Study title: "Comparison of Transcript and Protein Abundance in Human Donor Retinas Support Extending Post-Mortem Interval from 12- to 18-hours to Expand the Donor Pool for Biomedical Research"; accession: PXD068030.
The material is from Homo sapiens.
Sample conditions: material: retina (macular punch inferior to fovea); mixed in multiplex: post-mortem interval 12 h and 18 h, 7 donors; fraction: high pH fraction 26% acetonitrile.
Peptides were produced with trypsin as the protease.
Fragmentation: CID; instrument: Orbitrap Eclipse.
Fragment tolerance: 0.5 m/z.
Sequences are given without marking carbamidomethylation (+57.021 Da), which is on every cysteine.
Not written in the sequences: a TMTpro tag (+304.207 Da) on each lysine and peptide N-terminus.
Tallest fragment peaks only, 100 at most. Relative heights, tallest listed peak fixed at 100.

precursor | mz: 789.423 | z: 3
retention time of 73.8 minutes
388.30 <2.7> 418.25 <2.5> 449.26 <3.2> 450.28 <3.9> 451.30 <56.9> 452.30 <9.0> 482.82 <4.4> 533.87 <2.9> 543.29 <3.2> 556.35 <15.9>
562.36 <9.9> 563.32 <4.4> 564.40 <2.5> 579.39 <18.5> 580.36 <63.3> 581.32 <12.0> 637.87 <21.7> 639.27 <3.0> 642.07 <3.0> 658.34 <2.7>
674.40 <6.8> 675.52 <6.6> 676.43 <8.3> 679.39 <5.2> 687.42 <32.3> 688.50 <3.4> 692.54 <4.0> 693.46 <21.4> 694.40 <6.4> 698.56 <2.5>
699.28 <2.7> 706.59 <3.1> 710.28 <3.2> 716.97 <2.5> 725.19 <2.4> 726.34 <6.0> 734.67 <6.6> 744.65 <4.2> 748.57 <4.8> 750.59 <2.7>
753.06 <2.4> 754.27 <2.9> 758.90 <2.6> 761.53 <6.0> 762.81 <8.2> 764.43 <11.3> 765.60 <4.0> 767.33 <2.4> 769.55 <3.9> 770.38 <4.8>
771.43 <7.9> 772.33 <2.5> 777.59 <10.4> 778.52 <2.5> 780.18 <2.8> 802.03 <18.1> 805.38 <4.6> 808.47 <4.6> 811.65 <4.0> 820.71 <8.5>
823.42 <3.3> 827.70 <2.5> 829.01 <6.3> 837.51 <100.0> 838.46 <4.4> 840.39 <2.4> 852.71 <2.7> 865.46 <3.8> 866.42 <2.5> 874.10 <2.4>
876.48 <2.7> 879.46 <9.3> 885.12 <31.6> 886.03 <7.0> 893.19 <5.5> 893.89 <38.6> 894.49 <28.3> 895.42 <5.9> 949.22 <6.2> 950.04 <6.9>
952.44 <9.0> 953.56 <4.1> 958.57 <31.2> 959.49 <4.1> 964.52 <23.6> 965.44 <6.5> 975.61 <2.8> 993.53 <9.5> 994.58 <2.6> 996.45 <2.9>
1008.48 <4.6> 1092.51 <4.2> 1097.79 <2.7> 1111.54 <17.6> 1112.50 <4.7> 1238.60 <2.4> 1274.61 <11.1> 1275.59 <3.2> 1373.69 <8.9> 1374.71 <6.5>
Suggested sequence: M[+15.9949]QVEGVFYVNDALEK [confident]
Modified residues: oxidation on M1
Elemental formula: C94[13C]14H170N20[15N]4O32S
Theoretical neutral mass: 2365.2485 Da
Explained intensity: 62%
Organism: Homo sapiens
Measured neutral mass: 2365.247 Da
Peptide ends: one end was not made by the enzyme
Order taken from the database: M1-V3
Peaks accounted for: 451.30: y1 | 556.35: b7 2+ | 562.36: y2-H2O or b2-H2O | 580.36: y2 | 581.32: y2 13C | 637.87: b8 2+ | 676.43: y3-NH3 | 679.39: b3 | 687.42: b9 2+ | 693.46: y3 | 694.40: y3 13C | 764.43: y4 | 765.60: y4 13C | 802.03: b11 2+ | 808.47: b4 | 837.51: b12 2+ | 865.46: b5 | 866.42: b5 13C | 879.46: y5 | 885.12: b13-H2O 2+ or y13-H2O 2+ | 893.89: b13 2+ or y13 2+ | 964.52: b6 | 965.44: b6 13C | 993.53: y6 | 994.58: y6 13C | 1092.51: y7 | 1111.54: b7 | 1112.50: b7 13C | 1274.61: b8 | 1275.59: b8 13C | 1373.69: b9 | 1374.71: b9 13C